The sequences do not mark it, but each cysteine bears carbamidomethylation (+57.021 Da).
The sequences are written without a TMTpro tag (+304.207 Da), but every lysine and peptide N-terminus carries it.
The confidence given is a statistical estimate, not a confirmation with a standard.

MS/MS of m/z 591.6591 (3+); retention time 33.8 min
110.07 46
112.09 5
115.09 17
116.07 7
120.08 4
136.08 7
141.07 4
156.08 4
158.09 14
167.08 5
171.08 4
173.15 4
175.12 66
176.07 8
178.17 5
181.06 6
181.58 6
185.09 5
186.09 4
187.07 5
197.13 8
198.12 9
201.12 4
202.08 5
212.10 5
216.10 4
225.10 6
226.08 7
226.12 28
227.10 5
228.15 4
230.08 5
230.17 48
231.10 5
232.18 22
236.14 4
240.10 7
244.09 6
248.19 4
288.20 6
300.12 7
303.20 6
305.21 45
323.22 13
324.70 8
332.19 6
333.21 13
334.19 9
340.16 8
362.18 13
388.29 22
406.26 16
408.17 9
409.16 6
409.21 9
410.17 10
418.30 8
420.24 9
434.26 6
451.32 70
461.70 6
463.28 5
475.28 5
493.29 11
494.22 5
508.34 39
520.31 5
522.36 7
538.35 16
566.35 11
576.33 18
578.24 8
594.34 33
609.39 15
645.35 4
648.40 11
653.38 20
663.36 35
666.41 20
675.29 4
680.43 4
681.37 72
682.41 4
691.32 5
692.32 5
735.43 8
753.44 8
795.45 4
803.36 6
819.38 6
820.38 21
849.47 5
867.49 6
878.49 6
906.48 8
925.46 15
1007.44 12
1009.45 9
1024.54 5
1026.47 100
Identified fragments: 451.32 -> y(1) +K; 508.34 -> y(2) +G; 609.39 -> y(3) +T; 666.41 -> y(4) +G; 753.44 -> y(5) +S; 867.49 -> y(6) +N; 406.26 -> b(1) +T; 493.29 -> b(2) +S; 594.34 -> b(3) +T; 681.37 -> b(4) +S; 906.48 -> b(6) +PQ; 648.40 -> y(4)-H2O; 324.70 -> y(4)-H2O²⁺; 735.43 -> y(5)-H2O; 849.47 -> y(6)-H2O; 475.28 -> b(2)-H2O; 576.33 -> b(3)-H2O; 663.36 -> b(4)-H2O; 566.35 -> a(3); 653.38 -> a(4); 878.49 -> a(6); 216.10 -> GTG internal; 340.16 -> PQN internal; 305.21 -> intact tag
Leading candidate: TSTSPQNSGTGK, probability 0.99
Molecular formula: C61[13C]14H127N17[15N]4O27; Monoisotopic mass: 1771.9561 Da; Explained intensity: 37%; Cleavages seen: 10 of 11; Protein: Germinal-center associated nuclear protein (Mcm3ap, Q9WUU9); Residues: 1914-1925; Species: Mus musculus; Observed mass: 1771.955 Da; Order not fixed by the main ion series: P5-Q6

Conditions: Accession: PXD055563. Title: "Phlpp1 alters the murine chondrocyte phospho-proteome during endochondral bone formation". The analysed material came from Mus musculus. Experimental condition: material: chondrocytes; extract: total protein (unenriched); fraction: 04. Digestion was done with trypsin. The spectra were recorded on Orbitrap Fusion Lumos.